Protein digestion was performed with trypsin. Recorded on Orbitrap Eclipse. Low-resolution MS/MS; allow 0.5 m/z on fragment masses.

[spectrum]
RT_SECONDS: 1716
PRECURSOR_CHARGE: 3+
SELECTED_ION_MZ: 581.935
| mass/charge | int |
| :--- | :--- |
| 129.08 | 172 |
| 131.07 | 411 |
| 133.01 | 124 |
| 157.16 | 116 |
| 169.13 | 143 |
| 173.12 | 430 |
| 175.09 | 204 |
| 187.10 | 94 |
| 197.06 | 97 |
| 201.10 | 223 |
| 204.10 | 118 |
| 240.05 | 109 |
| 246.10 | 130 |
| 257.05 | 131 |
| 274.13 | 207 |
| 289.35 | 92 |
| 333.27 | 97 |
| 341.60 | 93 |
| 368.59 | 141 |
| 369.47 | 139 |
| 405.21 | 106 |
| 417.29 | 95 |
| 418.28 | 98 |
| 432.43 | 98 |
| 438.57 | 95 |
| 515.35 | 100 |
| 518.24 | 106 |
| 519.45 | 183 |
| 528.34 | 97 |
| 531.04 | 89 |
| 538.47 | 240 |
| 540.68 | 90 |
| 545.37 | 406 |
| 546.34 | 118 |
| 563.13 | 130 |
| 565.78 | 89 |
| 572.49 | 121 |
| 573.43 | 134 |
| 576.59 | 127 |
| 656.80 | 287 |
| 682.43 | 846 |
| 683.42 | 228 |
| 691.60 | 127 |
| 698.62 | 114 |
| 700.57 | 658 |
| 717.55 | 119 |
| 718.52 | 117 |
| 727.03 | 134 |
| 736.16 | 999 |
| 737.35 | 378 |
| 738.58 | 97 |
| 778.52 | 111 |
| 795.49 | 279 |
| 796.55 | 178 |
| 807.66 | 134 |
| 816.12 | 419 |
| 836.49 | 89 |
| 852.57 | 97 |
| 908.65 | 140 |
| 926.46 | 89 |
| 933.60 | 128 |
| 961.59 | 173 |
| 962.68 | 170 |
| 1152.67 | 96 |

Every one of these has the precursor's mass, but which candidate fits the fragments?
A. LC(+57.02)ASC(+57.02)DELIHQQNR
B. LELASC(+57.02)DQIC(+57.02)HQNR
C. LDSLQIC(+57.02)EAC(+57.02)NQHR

Answer: A
Matched b and y ions per candidate: 18 for A, 4 for B and 2 for C.

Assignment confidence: 99%
Interpreted peaks: 157.16 y1-18 | 173.12 b3^2 | 175.09 y1 | 246.10 a2 | 274.13 b2 | 289.35 y2 | 417.29 y3 | 519.45 y8^2 | 528.34 y4-17 | 545.37 y4 | 546.34 y4 isotope | 656.80 y10^2 | 682.43 y5 | 683.42 y5 isotope | 700.57 y11^2 | 736.16 y12^2 | 795.49 y6 | 796.55 y6 isotope | 816.12 y13^2 | 836.49 b7 | 908.65 y7 | 1152.67 y9